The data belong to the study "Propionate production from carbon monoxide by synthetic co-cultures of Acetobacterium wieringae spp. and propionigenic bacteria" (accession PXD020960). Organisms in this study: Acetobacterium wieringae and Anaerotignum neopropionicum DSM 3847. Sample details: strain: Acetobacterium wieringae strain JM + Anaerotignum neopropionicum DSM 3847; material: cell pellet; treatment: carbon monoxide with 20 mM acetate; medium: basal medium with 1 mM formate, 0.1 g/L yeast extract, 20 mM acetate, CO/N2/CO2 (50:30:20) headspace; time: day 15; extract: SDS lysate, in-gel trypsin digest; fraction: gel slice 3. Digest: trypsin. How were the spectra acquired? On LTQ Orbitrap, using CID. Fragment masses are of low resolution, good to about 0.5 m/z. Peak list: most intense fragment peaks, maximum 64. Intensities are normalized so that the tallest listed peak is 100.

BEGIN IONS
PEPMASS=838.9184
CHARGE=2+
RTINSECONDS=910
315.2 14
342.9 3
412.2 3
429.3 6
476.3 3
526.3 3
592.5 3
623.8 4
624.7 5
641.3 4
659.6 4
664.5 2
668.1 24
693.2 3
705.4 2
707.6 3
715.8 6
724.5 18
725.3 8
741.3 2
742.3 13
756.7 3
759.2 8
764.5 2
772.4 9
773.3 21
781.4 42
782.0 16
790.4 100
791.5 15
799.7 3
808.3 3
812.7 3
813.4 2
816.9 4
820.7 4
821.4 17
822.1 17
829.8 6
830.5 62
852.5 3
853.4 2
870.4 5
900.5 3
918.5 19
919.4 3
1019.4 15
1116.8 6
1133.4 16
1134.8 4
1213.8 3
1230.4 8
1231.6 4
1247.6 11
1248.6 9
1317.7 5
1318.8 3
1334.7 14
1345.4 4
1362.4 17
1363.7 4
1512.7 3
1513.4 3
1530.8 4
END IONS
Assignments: 315.2 -> y3 or a3 | 429.3 -> y4 | 526.3 -> b5-H2O | 641.3 -> b6-NH3 | 668.1 -> y12++ | 693.2 -> y6 | 724.5 -> y13++ | 741.3 -> b7-H2O | 742.3 -> b7-NH3 | 759.2 -> b7 | 772.4 -> y7-H2O or y14-H2O++ | 781.4 -> y14++ | 790.4 -> y7 | 791.5 -> y7 isotope | 870.4 -> b8-NH3 | 900.5 -> y8-H2O | 918.5 -> y8 | 919.4 -> y8 isotope | 1019.4 -> y9 | 1133.4 -> y10 | 1247.6 -> y11 | 1317.7 -> y12-NH3 | 1318.8 -> y12-NH3 isotope | 1334.7 -> y12 | 1362.4 -> b12 | 1512.7 -> b14-H2O | 1530.8 -> b14
Putative IDs:
1) DNLSNNTKPTYNPAK | 99%
Formula: C71H113N21O26
Monoisotopic mass: 1675.8166 Da
Intensity explained: 59%
Backbone bonds with an ion: 12 of 14
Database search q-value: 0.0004
Protein: Clostridial hydrophobic W (FXB42_00070, A0A5D0WVC5)
Position in protein: 573-587
Organism: Acetobacterium wieringae
Measured neutral mass: 1675.822 Da
Cleavage: one end was not made by the enzyme
Stretches of unproven order: T10-Y11, P13-A14